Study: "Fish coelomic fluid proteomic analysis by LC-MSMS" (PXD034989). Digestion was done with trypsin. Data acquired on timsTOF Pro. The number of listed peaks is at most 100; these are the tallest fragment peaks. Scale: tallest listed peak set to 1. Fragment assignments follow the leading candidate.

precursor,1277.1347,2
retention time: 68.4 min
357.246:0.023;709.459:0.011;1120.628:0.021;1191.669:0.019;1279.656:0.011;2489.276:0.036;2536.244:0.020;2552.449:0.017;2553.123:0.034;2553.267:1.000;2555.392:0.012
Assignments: [(357.25, "y3"), (709.46, "y7"), (1120.63, "y11"), (1191.67, "y12"), (2553.27, "parent")]
Possible sequences:
1. NEGVAFGM(+15.99)AQAAAQAPDQAPAAIPLK | tentative
Precursor neutral mass: 2552.255 Da